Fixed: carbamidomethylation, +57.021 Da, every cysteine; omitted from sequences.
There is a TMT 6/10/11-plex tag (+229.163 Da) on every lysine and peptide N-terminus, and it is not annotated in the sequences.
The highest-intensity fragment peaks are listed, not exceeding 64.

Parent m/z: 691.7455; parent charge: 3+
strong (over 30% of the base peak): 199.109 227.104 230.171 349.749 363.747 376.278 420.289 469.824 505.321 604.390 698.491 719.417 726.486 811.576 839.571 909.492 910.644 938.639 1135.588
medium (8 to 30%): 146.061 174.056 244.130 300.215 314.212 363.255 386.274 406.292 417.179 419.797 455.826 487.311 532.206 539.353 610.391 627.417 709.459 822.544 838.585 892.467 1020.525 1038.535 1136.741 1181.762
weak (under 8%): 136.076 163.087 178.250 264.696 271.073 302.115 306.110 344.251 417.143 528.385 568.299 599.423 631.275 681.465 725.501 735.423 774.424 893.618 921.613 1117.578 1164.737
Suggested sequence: RGIAVIVPEW[+3.9949]DVEK
Est. probability: 90%
PTMs: oxidation to kynurenine on W10
Molecular formula: C89[13C]8H159N21[15N]2O26
Share of listed intensity explained: 85%
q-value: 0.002
Source protein: Pyruvate:ferredoxin oxidoreductase (Dhaf_0054, B8FY18)
Organism: Desulfitobacterium hafniense
Measured neutral mass: 2072.215 Da
Residues whose order the peaks leave open: G2-A4
Fragment matches:
m/z 199.109: internal PE-CO
m/z 227.104: internal PE
m/z 230.171: cleaved tag
m/z 306.110: internal W[+3.9949]D
m/z 314.212: b4++
m/z 363.747: b5++
m/z 376.278: y1
m/z 386.274: b1
m/z 417.179: internal PEW[+3.9949]
m/z 420.289: b6++
m/z 469.824: b7++
m/z 487.311: y2-H2O
m/z 505.321: y2
m/z 528.385: a3
m/z 532.206: internal PEW[+3.9949]D
m/z 539.353: b3-NH3
m/z 568.299: y7++
m/z 599.423: a4
m/z 604.390: y3
m/z 610.391: b4-NH3
m/z 627.417: b4
m/z 631.275: internal PEW[+3.9949]DV
m/z 698.491: a5
m/z 709.459: b5-NH3
m/z 719.417: y4
m/z 726.486: b5
m/z 735.423: b11++
m/z 811.576: a6
m/z 822.544: b6-NH3
m/z 839.571: b6
m/z 892.467: y5-NH3
m/z 909.492: y5
m/z 910.644: a7
m/z 921.613: b7-NH3
m/z 938.639: b7
m/z 1020.525: y6-H2O
m/z 1038.535: y6
m/z 1117.578: y7-H2O
m/z 1135.588: y7
m/z 1136.741: a9
m/z 1164.737: b9

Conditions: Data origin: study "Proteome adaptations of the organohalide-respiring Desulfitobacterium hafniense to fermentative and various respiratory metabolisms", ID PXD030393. Sample from Desulfitobacterium hafniense DCB-2. The proteins were cleaved with trypsin. The spectra come from Orbitrap Fusion Lumos, and fragmentation was by HCD.